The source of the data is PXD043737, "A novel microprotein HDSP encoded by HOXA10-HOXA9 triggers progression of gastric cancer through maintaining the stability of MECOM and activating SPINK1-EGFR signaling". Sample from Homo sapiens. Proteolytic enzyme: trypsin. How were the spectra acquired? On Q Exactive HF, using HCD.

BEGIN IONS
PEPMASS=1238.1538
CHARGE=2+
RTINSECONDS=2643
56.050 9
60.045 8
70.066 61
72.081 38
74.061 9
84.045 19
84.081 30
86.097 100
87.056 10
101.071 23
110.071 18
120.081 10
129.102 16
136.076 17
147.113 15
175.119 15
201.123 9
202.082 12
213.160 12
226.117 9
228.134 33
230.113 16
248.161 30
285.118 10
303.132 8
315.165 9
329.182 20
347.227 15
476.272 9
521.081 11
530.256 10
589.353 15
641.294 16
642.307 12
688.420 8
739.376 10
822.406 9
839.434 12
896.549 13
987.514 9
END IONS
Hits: {"LNSNTQVVLLSATM[+15.9949]PSDVLEVTK": 0.90}
Mods: oxidation on M14
Explained intensity: 77%
Bond coverage: 9 of 22
Source protein: Eukaryotic initiation factor 4A-I (EIF4A1, P60842)
Protein positions: 203-225
Neutral mass: 2474.293 Da
Identified fragments: 60.045 = Imm-S | 70.066 = Imm-P | 72.081 = Imm-V | 74.061 = Imm-T | 84.045 = Imm-E-18 | 84.081 = Imm-K-17 | 86.097 = Imm-L/I | 87.056 = Imm-N | 101.071 = Imm-Q | 129.102 = y1-18 | 147.113 = y1 | 201.123 = internal-LS | 202.082 = internal-NS | 213.160 = internal-VL | 228.134 = b2 | 230.113 = internal-TQ | 248.161 = y2 | 315.165 = b3 | 329.182 = internal-TQV | 347.227 = y3 | 476.272 = y4 | 530.256 = b5 | 589.353 = y5 | 641.294 = b6-17 | 688.420 = y6 | 739.376 = b7-18